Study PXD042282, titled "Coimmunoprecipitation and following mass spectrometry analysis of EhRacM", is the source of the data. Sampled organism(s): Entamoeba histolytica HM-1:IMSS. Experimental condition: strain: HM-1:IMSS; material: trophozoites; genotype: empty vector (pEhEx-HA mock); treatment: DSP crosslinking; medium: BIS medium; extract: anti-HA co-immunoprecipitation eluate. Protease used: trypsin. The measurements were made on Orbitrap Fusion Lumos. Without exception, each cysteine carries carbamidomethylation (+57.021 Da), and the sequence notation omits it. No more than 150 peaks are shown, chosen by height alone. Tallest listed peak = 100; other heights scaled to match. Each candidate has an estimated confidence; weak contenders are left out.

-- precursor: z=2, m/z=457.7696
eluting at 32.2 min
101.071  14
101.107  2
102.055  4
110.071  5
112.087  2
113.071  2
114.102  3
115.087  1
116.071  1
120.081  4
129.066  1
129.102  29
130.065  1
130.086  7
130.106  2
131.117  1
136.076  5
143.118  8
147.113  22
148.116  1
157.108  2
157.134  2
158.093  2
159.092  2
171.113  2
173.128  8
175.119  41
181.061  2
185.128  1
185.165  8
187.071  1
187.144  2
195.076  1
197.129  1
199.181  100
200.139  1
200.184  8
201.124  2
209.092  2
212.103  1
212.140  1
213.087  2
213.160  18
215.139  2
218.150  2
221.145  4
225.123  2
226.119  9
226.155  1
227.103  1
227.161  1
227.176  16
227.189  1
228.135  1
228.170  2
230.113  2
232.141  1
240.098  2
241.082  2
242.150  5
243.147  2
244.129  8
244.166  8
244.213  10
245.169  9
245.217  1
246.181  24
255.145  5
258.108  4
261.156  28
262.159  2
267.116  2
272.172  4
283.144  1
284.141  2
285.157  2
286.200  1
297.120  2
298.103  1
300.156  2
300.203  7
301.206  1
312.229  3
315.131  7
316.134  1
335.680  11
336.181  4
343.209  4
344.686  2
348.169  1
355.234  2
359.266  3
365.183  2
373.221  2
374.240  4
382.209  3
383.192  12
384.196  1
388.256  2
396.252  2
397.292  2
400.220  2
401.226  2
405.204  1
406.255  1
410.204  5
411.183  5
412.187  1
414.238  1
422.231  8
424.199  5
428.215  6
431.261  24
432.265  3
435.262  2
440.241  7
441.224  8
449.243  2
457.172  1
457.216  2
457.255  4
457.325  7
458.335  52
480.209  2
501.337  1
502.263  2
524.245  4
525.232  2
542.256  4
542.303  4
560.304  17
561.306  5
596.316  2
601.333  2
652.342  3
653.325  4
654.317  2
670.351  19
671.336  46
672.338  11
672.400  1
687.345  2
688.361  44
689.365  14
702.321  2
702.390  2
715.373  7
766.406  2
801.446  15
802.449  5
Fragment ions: 147.113 y(1) +K, 261.156 y(2) +N, 374.240 y(3) +I, 431.261 y(4) +G, 560.304 y(5) +E, 688.361 y(6) +Q, 344.686 y(6)++, 801.446 y(7) +I, 227.176 b(2) +LI, 355.234 b(3) +Q, 129.102 y(1)-H2O, 130.086 y(1)-NH3, 243.147 y(2)-H2O, 244.129 y(2)-NH3, 414.238 y(4)-NH3, 670.351 y(6)-H2O, 671.336 y(6)-NH3, 335.680 y(6)-H2O++, 199.181 a(2), 143.118 int GI-CO, 171.113 int GI, 187.071 int EG, 200.139 int IN-CO, 228.135 int IN, 230.113 int QE-CO, 240.098 int QE-H2O, 242.150 int IQ, 258.108 int QE, 285.157 int GIN, 297.120 int QEG-H2O, 300.156 int EGI, 315.131 int QEG, 428.215 int IQEG, 101.071 immonium Q, 101.107 immonium K, 102.055 immonium E, 130.106 y(1)-H2O isotope, 148.116 y(1) isotope, 200.184 a(2) isotope, 262.159 y(2) isotope, 316.134 int QEG isotope, 336.181 y(6)-H2O++ isotope, 432.265 y(4) isotope, 561.306 y(5) isotope, 672.338 y(6)-NH3 isotope, 689.365 y(6) isotope, 802.449 y(7) isotope
ID: LIQEGINK
Certainty: almost certain
Elemental formula: C40H71N11O13; Calculated mass: 913.5233 Da; Precursor mass error: +1.5 ppm; Intensity explained: 55%; Bond coverage: 7 of 7; Precursor neutral mass: 913.525 Da; Residues the ladder does not order: none